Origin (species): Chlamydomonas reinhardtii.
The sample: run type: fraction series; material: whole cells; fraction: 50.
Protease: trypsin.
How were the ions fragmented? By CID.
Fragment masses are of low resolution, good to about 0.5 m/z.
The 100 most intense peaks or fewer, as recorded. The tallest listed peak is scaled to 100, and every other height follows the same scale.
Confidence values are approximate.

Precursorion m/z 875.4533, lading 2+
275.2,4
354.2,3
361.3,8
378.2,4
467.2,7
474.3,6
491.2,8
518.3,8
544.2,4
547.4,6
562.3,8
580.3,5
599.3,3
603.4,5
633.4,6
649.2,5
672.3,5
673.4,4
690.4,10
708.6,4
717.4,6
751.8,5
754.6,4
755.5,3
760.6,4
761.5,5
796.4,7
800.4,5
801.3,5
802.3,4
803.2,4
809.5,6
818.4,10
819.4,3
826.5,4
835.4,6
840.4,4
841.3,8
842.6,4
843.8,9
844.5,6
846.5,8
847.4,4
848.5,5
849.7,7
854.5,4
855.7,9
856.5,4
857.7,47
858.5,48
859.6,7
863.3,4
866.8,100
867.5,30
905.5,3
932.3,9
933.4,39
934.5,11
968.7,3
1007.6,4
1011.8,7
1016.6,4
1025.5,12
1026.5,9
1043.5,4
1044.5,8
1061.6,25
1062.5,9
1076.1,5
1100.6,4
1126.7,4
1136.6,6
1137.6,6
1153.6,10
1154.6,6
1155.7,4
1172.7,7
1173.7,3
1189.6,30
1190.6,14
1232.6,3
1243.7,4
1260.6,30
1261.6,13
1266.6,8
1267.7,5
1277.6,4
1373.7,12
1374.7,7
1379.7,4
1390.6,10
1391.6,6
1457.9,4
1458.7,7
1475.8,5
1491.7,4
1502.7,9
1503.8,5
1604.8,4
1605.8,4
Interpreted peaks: 275.2 y2+; 518.3 y4+; 633.4 y5+; 796.4 y6+; 1025.5 y8+; 1153.6 y9+; 1266.6 y10+; 1379.7 y11+; 690.4 y11++; 826.5 b7+; 1232.6 b10+; 1475.8 b12+; 1007.6 y8-H2O+; 1491.7 y12-NH3+; 1604.8 y13-NH3+; 354.2 b3-NH3+; 467.2 b4-NH3+; 580.3 b5-NH3+; 809.5 b7-NH3+; 1100.6 b9-NH3+; 1458.7 b12-NH3+; 866.8 parent-H2O++; 1026.5 y8+ M+1; 1154.6 y9+ M+1; 1267.7 y10+ M+1; 1605.8 y13-NH3+ M+1
Putative IDs:
* QLELLQTQYDQDKK: 99%
Chemical formula: C76H124N20O27; Mass error: -1.4 ppm; Intensity explained: 28%; Backbone bonds with an ion: 9 of 13; Protein's organism: Chlamydomonas reinhardtii; Stretches of unproven order: Q1-E3, Q11-D12